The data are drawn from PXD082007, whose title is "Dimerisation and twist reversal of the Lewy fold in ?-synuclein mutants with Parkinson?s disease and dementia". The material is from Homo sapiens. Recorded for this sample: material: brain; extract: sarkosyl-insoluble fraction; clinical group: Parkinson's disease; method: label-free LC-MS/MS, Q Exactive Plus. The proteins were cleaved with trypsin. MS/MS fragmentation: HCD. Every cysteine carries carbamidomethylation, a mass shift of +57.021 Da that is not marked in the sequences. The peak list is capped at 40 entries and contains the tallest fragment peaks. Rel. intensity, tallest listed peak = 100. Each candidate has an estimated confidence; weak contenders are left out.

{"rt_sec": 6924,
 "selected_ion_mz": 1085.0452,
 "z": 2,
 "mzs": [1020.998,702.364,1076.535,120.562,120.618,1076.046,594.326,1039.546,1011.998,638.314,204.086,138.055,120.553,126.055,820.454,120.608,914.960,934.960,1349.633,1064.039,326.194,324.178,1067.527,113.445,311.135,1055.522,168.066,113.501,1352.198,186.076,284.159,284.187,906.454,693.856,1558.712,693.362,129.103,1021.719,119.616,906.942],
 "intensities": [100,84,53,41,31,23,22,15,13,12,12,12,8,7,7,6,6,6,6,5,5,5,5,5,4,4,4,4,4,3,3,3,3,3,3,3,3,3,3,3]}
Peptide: [+42.0106]-AGLGPGVGDSEGGPRPLFCRK - good, 90%
Theoretical neutral mass: 2168.0797 Da
Error: -1.8 ppm
Share of listed intensity explained: 43%
Backbone bonds with an ion: 6 of 20
Source protein: Protein kinase C gamma type (PRKCG, P05129)
Protein positions: 2-22
Protein's organism: Homo sapiens
Neutral mass: 2168.076 Da
Stretches of unproven order: A1-L3, P5-V7, G8-D9, S10-R15, P16-R20
Peaks accounted for:
y6 820.454
y12²⁺ 702.364
y17²⁺ 914.960
b3 284.159
b7 594.326
b15 1349.633
b20²⁺ 1011.998
y1-H2O 129.103
y12-H2O²⁺ 693.362
y12-NH3²⁺ 693.856
y17-NH3²⁺ 906.454
y18-NH3²⁺ 934.960
parent-H2O²⁺ 1076.046
parent-NH3²⁺ 1076.535